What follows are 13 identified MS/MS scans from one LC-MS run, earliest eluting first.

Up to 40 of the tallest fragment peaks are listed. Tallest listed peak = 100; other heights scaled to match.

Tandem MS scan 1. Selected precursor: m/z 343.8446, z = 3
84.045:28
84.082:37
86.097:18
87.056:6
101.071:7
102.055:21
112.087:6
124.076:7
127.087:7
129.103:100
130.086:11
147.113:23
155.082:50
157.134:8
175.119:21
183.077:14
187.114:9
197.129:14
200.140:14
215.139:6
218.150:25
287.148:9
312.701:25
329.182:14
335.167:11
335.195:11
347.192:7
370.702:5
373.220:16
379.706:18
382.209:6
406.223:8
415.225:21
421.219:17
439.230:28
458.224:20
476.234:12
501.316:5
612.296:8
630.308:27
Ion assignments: 147.113: y1, 218.150: y2, 347.192: y3, 476.234: y4, 287.148: y5 2+, 630.308: y6, 379.706: y7 2+, 415.225: y8 2+, 129.103: y1-H2O, 130.086: y1-NH3, 200.140: y2-H2O, 329.182: y3-H2O, 458.224: y4-H2O, 612.296: y6-H2O, 370.702: y7-H2O 2+, 406.223: y8-H2O 2+, 183.077: b2-H2O, 382.209: b4-H2O, 439.230: b5-H2O, 102.055: a1, 84.045: imm E-H2O, 84.082: imm K-NH3
Interpretation: EAAKGPEEAK (prob. 99%)

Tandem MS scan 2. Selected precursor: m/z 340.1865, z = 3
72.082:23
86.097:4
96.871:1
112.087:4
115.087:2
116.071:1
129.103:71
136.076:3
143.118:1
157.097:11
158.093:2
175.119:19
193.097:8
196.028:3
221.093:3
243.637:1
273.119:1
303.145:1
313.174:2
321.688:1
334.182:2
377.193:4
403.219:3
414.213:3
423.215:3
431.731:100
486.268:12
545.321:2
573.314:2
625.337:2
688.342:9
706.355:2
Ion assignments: 175.119: y1, 486.268: y4, 243.637: y4 2+, 321.688: y5 2+, 403.219: y6 2+, 431.731: y7 2+, 157.097: b2, 158.093: y1-NH3, 273.119: y2-NH3, 625.337: y5-NH3, 313.174: y5-NH3 2+, 423.215: y7-NH3 2+, 129.103: a2, 334.182: p-H2O 3+, 193.097: internal GY-CO, 221.093: internal GY, 377.193: internal GYR, 72.082: imm V, 112.087: imm R-NH3, 136.076: imm Y
Interpretation: GVGYRPVDR (prob. 99%)

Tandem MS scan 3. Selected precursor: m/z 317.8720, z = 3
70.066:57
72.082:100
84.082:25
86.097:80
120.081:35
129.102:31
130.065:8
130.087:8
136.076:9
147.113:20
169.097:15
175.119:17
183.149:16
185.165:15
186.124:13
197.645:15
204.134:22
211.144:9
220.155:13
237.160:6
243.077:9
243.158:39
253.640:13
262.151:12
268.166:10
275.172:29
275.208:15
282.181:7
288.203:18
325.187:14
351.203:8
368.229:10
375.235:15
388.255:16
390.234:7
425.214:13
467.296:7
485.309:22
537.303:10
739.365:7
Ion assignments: 147.113: y1, 204.134: y2, 275.172: y3, 388.255: y4, 485.309: y5, 243.158: y5 2+, 368.229: b4, 467.296: b5, 129.102: y1-H2O, 130.087: y1-NH3, 186.124: y2-H2O, 351.203: b4-NH3, 169.097: internal PA, 183.149: internal PL-CO, 211.144: internal PL, 268.166: internal PAV, 282.181: internal PLA, 70.066: imm P, 72.082: imm V, 84.082: imm K-NH3, 86.097: imm L/I
Interpretation: AKPAVPLAGK (prob. 99%)

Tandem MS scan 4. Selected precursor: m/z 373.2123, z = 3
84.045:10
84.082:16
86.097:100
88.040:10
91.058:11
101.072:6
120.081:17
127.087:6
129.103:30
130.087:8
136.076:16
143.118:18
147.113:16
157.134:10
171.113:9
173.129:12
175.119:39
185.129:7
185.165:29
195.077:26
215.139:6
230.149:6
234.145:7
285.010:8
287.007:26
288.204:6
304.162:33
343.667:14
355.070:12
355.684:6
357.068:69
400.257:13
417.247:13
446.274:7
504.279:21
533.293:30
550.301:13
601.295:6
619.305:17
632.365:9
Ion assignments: 175.119: y1, 304.162: y2, 417.247: y3, 504.279: y4, 619.305: y5, 230.149: b2, 400.257: b4, 601.295: y5-H2O, 84.045: imm E-H2O, 84.082: imm K-NH3, 86.097: imm L/I, 88.040: imm D
Interpretation: TKVAVDSIER (prob. 99%)

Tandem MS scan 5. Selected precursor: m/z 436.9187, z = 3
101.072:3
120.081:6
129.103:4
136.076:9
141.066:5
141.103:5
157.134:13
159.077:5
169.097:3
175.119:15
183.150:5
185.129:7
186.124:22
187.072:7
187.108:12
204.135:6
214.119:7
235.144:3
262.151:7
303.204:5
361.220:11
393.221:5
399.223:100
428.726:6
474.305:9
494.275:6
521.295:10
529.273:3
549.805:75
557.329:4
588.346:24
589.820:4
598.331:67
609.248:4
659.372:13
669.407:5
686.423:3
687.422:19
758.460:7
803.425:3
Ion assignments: 175.119: y1, 669.407: y6, 521.295: y9 2+, 549.805: y10 2+, 598.331: y11 2+, 399.223: y11 3+, 589.820: y11-NH3 2+, 183.150: a2, 101.072: imm Q
Interpretation: LPGSERPLVGQR (prob. 90%)

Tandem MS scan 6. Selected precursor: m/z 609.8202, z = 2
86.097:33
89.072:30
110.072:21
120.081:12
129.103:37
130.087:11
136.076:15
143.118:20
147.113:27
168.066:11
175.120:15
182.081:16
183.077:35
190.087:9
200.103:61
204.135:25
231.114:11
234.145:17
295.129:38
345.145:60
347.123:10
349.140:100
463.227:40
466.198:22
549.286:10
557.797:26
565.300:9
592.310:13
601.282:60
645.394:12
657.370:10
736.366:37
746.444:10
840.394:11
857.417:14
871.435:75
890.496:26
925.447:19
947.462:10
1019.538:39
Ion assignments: 147.113: y1, 645.394: y6, 746.444: y7, 890.496: y9, 1019.538: y10, 200.103: b2, 129.103: y1-H2O, 130.087: y1-NH3, 565.300: y11-H2O 2+, 183.077: b2-NH3, 86.097: imm L/I
Interpretation: AQEGSTGTNLLK (prob. 90%)

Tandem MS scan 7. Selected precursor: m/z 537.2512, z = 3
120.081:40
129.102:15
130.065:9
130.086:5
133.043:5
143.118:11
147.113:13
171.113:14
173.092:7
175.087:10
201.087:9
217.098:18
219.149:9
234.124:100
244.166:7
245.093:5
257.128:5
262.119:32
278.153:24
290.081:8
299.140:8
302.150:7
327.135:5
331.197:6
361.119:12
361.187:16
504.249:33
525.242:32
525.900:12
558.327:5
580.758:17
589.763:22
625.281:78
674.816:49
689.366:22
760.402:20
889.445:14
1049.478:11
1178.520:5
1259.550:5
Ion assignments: 147.113: y1, 278.153: y2, 504.249: y4, 689.366: y6, 760.402: y7, 889.445: y8, 1049.478: y9, 525.242: y9 2+, 1178.520: y10, 589.763: y10 2+, 625.281: y11 2+, 674.816: y12 2+, 262.119: b2, 361.187: b3, 129.102: y1-H2O, 130.086: y1-NH3, 580.758: y10-H2O 2+, 245.093: b2-NH3, 234.124: a2, 143.118: internal VA-CO, 171.113: internal VA, 173.092: internal AE-CO, 201.087: internal AE, 290.081: internal EC(+57.02), 361.119: internal AEC(+57.02), 120.081: imm F, 133.043: imm C(cam)
Interpretation: NFVAEC(+57.02)EAGKPEMK (prob. 99%)

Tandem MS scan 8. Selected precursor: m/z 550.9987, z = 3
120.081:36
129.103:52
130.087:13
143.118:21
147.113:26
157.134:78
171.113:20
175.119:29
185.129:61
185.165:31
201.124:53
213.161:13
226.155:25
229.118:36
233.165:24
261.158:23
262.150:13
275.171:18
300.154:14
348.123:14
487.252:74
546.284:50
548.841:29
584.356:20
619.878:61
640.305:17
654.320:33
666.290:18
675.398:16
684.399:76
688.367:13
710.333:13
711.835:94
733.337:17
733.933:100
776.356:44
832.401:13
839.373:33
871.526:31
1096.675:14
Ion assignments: 147.113: y1, 871.526: y8, 1096.675: y10, 548.841: y10 2+, 584.356: y11 2+, 619.878: y12 2+, 684.399: y13 2+, 733.933: y14 2+, 185.129: b2, 129.103: y1-H2O, 130.087: y1-NH3, 675.398: y13-H2O 2+, 157.134: a2, 300.154: internal VEA
Interpretation: ALVEAAPKPIKEGISK (prob. 90%)

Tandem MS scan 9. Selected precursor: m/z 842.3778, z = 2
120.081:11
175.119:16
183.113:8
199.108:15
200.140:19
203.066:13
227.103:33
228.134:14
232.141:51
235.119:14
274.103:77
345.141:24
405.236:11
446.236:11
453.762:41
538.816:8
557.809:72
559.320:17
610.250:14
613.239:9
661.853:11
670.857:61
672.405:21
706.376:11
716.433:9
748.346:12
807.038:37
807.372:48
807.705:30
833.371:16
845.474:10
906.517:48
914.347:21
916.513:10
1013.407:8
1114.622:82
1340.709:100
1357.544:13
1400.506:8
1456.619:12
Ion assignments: 175.119: y1, 613.239: y4, 914.347: y6, 1013.407: y7, 1357.544: y10, 1456.619: y11, 228.134: b2, 200.140: a2, 833.371: p-H2O 2+
Interpretation: QVVNETVWDYC(+57.02)DR (prob. 90%)
Likely also present: SDAAPEPTAESLEVIR [z=2] - 203.066: b2, 274.103: b3, 345.141: b4, 716.433: y6, 845.474: y7, 916.513: y8, 1340.709: y12

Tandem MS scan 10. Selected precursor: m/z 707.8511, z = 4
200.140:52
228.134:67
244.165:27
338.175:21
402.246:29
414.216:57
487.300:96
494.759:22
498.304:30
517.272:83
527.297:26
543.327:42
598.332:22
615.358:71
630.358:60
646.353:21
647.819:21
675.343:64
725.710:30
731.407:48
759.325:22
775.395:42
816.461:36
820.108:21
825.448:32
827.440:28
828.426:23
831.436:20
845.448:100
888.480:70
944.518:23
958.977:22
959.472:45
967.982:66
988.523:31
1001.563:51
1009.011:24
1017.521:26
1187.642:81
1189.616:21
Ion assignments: 402.246: y3, 517.272: y4, 630.358: y5, 731.407: y6, 845.448: y7, 944.518: y8, 967.982: y16 2+, 1017.521: y17 2+, 827.440: y7-H2O, 828.426: y7-NH3, 958.977: y16-H2O 2+, 959.472: y16-NH3 2+, 1009.011: y17-NH3 2+, 527.297: internal RQEL
Interpretation: ASTSSFDVVSDFDRQELVNTLDQVR (prob. 90%)

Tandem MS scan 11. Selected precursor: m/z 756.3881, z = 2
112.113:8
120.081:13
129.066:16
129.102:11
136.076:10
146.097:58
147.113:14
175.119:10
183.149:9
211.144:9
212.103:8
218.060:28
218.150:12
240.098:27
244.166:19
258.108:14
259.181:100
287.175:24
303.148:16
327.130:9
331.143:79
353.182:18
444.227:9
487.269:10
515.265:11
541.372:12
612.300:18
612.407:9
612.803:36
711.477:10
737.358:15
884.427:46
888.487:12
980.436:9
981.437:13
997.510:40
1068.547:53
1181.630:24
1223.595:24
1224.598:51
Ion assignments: 175.119: y1, 737.358: y6, 884.427: y7, 997.510: y8, 1068.547: y9, 1181.630: y10, 218.060: b2, 331.143: b3, 444.227: b4, 515.265: b5, 303.148: a3, 487.269: a5, 120.081: imm F, 136.076: imm Y
Interpretation: C(+57.02)GLLALFNADVYR (prob. 99%)

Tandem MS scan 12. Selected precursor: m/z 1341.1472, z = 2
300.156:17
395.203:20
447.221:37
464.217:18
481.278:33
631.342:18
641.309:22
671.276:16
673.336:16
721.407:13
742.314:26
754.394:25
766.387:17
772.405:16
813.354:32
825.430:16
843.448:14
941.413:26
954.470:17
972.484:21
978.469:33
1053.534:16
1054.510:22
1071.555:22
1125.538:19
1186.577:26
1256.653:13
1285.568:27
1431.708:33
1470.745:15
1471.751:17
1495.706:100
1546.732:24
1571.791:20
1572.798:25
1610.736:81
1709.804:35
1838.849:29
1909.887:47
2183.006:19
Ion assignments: 395.203: y3, 671.276: y5, 742.314: y6, 813.354: y7, 941.413: y8, 1054.510: y9, 1125.538: y10, 1285.568: y11, 1495.706: y13, 1610.736: y14, 1709.804: y15, 1838.849: y16, 1909.887: y17, 2183.006: y19, 772.405: b8, 843.448: b9, 972.484: b10, 1071.555: b11, 1186.577: b12, 1431.708: y13-CH4SO, 1546.732: y14-CH4SO, 481.278: b6-H2O, 641.309: b7-H2O, 754.394: b8-H2O, 825.430: b9-H2O, 954.470: b10-H2O, 1053.534: b11-H2O, 300.156: internal AEV
Interpretation: GLGATVC(+57.02)IAEVDPIC(+57.02)ALQAAM(+15.99)EGYR (prob. 99%)

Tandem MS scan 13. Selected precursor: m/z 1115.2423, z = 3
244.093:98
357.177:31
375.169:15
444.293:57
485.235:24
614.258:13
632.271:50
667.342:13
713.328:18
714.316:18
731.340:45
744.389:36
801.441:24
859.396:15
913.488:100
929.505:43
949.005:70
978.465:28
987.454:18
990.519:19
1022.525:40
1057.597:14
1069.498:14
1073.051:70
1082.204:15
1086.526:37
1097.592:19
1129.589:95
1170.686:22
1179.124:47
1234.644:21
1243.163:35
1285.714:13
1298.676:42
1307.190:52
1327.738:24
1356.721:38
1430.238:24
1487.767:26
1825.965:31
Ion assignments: 444.293: y4, 801.441: y7, 929.505: y9, 1057.597: y10, 1170.686: y11, 1285.714: y12, 1487.767: y14, 744.389: y14 2+, 1825.965: y17, 913.488: y17 2+, 949.005: y18 2+, 1022.525: y19 2+, 1073.051: y20 2+, 1129.589: y21 2+, 1179.124: y22 2+, 1243.163: y23 2+, 1307.190: y24 2+, 1356.721: y25 2+, 1430.238: y26 2+, 244.093: b2, 357.177: b3, 485.235: b4, 632.271: b5, 731.340: b6, 859.396: b7, 987.454: b8, 1086.526: b9, 990.519: y19-CH4SO 2+, 1097.592: y21-CH4SO 2+, 1234.644: y23-NH3 2+, 1298.676: y24-NH3 2+, 614.258: b5-H2O, 667.342: b6-CH4SO, 713.328: b6-H2O, 714.316: b6-NH3, 1069.498: b9-NH3, 375.169: internal QM(+15.99)V
Interpretation: DQIQM(+15.99)VQQVLTM(+15.99)APQISDDLKGALEDGLVR (prob. 90%)

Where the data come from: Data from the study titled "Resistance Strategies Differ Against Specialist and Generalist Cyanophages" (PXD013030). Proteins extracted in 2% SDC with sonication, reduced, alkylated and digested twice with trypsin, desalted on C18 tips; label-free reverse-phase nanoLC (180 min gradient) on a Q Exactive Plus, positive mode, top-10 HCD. Recorded for this sample: organism: Synechococcus; treatment: cyanophage infection. Proteolytic enzyme: trypsin. Peptides were fragmented with HCD.